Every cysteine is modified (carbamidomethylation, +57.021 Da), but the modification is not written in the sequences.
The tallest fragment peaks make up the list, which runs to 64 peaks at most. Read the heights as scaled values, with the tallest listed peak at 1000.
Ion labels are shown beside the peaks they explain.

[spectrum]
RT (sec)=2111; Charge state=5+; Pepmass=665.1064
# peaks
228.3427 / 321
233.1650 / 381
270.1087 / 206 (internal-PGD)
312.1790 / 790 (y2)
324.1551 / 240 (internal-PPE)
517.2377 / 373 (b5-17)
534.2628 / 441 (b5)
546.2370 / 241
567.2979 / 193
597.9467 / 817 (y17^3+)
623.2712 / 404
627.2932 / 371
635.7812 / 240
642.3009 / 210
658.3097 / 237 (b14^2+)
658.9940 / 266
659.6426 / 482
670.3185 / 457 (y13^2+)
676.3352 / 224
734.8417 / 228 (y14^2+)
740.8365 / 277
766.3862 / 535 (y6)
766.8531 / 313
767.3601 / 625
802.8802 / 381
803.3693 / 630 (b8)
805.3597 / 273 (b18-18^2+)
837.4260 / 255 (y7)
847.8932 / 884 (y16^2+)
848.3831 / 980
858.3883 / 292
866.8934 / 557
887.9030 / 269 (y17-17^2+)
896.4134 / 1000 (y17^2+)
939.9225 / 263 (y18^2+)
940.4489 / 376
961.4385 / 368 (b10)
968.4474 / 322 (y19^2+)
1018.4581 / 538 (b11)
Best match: KGSFNPGDASGPEAAGSPPEEGGTSEAAPNKDHR, very likely, 90%
Modified residues: none
Chemical formula: C137H209N43O54
Theoretical neutral mass: 3320.4930 Da
Backbone bonds with an ion: 14 of 33
Residues whose order the peaks leave open: K1-N5, P6-D8, A9-S10, P12-A14, P19-E20, G22-A27, P29-D32, H33-R34

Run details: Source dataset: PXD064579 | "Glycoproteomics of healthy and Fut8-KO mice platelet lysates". Sample source (organism): Mus musculus. Sample conditions: material: platelet lysate; extract: HILIC glycopeptide enrichment of tryptic peptides. Digestion enzyme: trypsin. The spectra come from Orbitrap Exploris 480, and fragmentation was by HCD.